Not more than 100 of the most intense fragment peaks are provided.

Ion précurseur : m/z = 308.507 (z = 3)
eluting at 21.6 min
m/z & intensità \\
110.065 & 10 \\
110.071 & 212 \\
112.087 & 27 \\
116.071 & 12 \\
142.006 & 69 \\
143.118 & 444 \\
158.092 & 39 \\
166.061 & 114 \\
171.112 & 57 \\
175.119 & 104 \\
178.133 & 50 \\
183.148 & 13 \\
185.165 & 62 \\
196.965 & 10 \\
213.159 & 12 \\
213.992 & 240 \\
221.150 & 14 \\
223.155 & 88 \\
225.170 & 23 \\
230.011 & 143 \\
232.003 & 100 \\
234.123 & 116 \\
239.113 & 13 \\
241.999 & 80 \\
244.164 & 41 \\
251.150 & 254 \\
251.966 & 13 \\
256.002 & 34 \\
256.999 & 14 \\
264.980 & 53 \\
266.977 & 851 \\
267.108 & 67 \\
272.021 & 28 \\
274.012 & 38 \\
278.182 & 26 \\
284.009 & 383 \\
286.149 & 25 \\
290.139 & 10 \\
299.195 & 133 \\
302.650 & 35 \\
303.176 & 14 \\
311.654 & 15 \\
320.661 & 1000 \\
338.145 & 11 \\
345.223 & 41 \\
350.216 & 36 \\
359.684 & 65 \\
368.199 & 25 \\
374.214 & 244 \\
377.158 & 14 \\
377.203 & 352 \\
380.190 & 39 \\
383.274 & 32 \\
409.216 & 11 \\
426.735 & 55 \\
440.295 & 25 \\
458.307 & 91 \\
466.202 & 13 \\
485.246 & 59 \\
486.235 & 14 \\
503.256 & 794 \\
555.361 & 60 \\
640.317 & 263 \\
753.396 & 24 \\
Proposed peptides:
#1 AVLHEAQR	99%
Mods: none | Elemental formula: C39H66N14O12 | Explained intensity: 59% | Bond coverage: 7 of 7 | Protein: Cytochrome P450 2S1 (CYP2S1, Q96SQ9) | Species: Homo sapiens | Measured neutral mass: 922.499 Da
Peaks accounted for: immonium H = 110.071, immonium R-NH3 = 112.087, a2 = 143.118, y1-NH3 = 158.092, b2 = 171.112, y1 = 175.119, int. VL-CO = 185.165, int. VL = 213.159, int. LH-CO = 223.155, int. HE-CO = 239.113, int. LH = 251.150, int. HE = 267.108, y2-NH3 = 286.149, y2 = 303.176, y5-H2O++ = 311.654, y5++ = 320.661, int. HEA = 338.145, int. VLH = 350.216, y6-H2O++ = 368.199, y3 = 374.214, y6++ = 377.203, int. LHE = 380.190, y7++ = 426.735, int. HEAQ = 466.202, y4-H2O = 485.246, y4-NH3 = 486.235, y4 = 503.256, y5 = 640.317, y6 = 753.396

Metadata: Organism of origin: Homo sapiens. Fragmented by HCD.